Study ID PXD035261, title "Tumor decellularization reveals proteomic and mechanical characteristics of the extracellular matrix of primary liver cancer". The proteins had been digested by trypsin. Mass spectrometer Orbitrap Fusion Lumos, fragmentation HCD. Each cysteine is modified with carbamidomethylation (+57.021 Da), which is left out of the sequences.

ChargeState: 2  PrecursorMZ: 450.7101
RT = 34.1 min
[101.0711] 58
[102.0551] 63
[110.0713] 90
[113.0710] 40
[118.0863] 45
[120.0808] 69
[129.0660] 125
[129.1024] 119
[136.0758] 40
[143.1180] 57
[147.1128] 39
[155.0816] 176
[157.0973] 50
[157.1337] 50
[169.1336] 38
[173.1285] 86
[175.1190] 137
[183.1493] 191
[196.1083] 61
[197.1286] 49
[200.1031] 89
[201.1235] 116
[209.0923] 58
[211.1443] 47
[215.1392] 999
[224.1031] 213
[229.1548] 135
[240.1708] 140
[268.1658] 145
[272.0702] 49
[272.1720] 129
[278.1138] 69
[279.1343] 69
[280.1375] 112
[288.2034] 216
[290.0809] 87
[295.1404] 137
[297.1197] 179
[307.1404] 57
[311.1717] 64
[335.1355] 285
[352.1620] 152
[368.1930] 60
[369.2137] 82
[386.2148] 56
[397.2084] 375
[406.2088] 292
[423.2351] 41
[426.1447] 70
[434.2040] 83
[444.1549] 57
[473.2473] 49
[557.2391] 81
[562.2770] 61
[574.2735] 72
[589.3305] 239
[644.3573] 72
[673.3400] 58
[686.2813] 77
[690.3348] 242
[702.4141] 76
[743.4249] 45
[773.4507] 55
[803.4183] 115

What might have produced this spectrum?
ECPGIEPV
Estimated probability: 98%

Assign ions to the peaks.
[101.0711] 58 ?
[102.0551] 63 a1
[110.0713] 90 ?
[113.0710] 40 ?
[118.0863] 45 y1
[120.0808] 69 ?
[129.0660] 125 ?
[129.1024] 119 ?
[136.0758] 40 ?
[143.1180] 57 ?
[147.1128] 39 ?
[155.0816] 176 ?
[157.0973] 50 ?
[157.1337] 50 ?
[169.1336] 38 ?
[173.1285] 86 ?
[175.1190] 137 ?
[183.1493] 191 ?
[196.1083] 61 ?
[197.1286] 49 y2-18
[200.1031] 89 ?
[201.1235] 116 ?
[209.0923] 58 ?
[211.1443] 47 ?
[215.1392] 999 y2
[224.1031] 213 ?
[229.1548] 135 ?
[240.1708] 140 ?
[268.1658] 145 internal PGI
[272.0702] 49 b2-18
[272.1720] 129 ?
[278.1138] 69 ?
[279.1343] 69 ?
[280.1375] 112 ?
[288.2034] 216 ?
[290.0809] 87 b2
[295.1404] 137 ?
[297.1197] 179 ?
[307.1404] 57 ?
[311.1717] 64 ?
[335.1355] 285 ?
[352.1620] 152 ?
[368.1930] 60 ?
[369.2137] 82 ?
[386.2148] 56 ?
[397.2084] 375 internal PGIE
[406.2088] 292 ?
[423.2351] 41 ?
[426.1447] 70 b4-18
[434.2040] 83 ?
[444.1549] 57 b4
[473.2473] 49 ?
[557.2391] 81 b5
[562.2770] 61 ?
[574.2735] 72 ?
[589.3305] 239 ?
[644.3573] 72 ?
[673.3400] 58 ?
[686.2813] 77 b6
[690.3348] 242 ?
[702.4141] 76 ?
[743.4249] 45 ?
[773.4507] 55 ?
[803.4183] 115 ?

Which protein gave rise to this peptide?
L-xylulose reductase (DCXR, Q7Z4W1), residues 50 to 57.

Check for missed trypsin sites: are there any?
Count: 0.

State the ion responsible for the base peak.
Identity of m/z 215.1392: y2 - the last 2 residues (PV), charge 1+.

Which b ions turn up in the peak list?
b2, b4, b5 and b6.